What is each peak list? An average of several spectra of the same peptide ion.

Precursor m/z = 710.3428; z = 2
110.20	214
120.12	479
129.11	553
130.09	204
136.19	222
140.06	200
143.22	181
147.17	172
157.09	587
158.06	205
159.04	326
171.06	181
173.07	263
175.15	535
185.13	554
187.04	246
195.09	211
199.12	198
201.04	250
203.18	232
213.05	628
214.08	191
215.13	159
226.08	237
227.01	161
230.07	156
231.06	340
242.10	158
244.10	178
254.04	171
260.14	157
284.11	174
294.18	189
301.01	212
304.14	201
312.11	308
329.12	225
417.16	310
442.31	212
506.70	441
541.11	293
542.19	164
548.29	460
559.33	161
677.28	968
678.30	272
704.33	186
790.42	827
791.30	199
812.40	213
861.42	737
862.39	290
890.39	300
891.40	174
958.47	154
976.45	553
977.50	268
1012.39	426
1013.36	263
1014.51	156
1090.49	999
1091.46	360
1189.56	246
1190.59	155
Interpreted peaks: 175.15: y1 +R | 304.14: y2 +E | 417.16: y3 +L | 548.29: y4 +M | 677.28: y5 +E | 790.42: y6 +I | 861.42: y7 +A | 976.45: y8 +D | 1090.49: y9 +N | 1189.56: y10 +V | 231.06: b2 +ET | 559.33: b5 +VND | 157.09: y1-H2O | 958.47: y8-H2O | 213.05: b2-H2O | 312.11: b3-H2O | 541.11: b5-H2O | 203.18: a2 | 678.30: y5 M+1 | 791.30: y6 M+1 | 862.39: y7 M+1 | 977.50: y8 M+1 | 1091.46: y9 M+1 | 1190.59: y10 M+1
Candidates, best first:
- ETVNDAIEMLER: 99%
Modifications: none
Calculated monoisotopic mass: 1418.6711 Da
Intensity explained: 51%
Bonds covered: 10 of 11

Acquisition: Sampled organism(s): Zea mays. Fragmentation | HCD. Fragment tolerance: 0.5 m/z.